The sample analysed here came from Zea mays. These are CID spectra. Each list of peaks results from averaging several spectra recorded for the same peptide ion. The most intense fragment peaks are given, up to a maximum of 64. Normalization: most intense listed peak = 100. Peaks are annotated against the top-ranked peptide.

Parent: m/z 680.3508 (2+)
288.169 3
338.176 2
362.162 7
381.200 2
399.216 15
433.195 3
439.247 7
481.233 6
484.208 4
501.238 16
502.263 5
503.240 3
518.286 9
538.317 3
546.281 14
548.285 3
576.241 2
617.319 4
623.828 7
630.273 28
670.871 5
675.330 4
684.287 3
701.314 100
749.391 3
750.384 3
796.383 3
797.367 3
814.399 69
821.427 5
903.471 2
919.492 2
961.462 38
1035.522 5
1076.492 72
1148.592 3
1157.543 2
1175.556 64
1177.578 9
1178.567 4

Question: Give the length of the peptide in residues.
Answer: 11 amino acid residues.

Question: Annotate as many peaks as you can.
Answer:
mz,ion
701.314,y_5
1076.492,y_8
814.399,y_6
1175.556,y_9
961.462,y_7
630.273,y_4
501.238,y_3
399.216,b_4
546.281,b_5
518.286,a_5
362.162,int(VDF)
481.233,y_7++
484.208,y_3-NH3
684.287,y_5-NH3
796.383,y_6-H2O
797.367,y_6-NH3
338.176,y_2
1157.543,y_9-H2O
381.200,b_4-H2O

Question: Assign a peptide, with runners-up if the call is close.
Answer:
#1 AIVDFLAEYYR	99%